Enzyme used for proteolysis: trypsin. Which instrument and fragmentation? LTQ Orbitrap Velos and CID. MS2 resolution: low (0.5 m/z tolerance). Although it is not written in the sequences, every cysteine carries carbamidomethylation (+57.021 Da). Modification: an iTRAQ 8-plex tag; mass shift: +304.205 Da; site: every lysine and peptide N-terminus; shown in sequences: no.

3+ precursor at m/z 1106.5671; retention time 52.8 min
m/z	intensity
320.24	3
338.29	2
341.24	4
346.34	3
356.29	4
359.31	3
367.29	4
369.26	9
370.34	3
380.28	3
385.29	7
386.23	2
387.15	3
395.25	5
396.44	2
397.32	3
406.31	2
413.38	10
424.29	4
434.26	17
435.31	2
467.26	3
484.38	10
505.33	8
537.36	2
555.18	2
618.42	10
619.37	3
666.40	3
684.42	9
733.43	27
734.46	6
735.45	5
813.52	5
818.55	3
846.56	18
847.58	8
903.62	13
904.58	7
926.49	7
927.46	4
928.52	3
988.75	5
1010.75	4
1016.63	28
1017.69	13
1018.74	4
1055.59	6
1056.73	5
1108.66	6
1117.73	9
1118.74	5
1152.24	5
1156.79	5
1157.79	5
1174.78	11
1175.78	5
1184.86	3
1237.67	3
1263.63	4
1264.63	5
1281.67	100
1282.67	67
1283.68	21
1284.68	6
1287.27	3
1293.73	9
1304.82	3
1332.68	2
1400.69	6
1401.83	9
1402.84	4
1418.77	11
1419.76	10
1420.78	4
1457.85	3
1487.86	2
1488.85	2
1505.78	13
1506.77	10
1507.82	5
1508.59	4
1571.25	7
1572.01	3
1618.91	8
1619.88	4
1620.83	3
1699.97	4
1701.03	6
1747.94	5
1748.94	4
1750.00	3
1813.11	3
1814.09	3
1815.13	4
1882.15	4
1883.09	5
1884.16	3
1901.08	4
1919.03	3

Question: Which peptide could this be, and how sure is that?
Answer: EALDLGITGPEGIEISHPEELEAEATHR
Chance of being right: 0.99

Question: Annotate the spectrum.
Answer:
395.25: y3-H2O
406.31: a1
413.38: y3
434.26: b1
435.31: b1 13C
484.38: y4
505.33: b2
618.42: b3
619.37: b3 13C
666.40: y6-H2O
684.42: y6
733.43: b4
734.46: b4 13C
813.52: y7
846.56: b5
847.58: b5 13C
903.62: b6
904.58: b6 13C
926.49: y8
927.46: y8 13C
1016.63: b7
1017.69: b7 13C
1055.59: y9
1056.73: y9 13C
1117.73: b8
1118.74: b8 13C
1156.79: b9-H2O
1174.78: b9
1175.78: b9 13C
1263.63: y11-H2O
1264.63: y11-NH3
1281.67: y11
1282.67: y11 13C
1418.77: y12
1419.76: y12 13C
1457.85: b12
1487.86: y13-H2O
1505.78: y13
1506.77: y13 13C
1618.91: y14
1619.88: y14 13C
1699.97: b14
1747.94: y15
1748.94: y15 13C
1813.11: b15
1814.09: b15 13C

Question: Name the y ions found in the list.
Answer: y3, y4, y6, y7, y8, y9, y11, y12, y13, y14 and y15.

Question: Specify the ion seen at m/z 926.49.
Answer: The signal at m/z 926.49 corresponds to y8, namely the last 8 residues (LEAEATHR), charge 1+.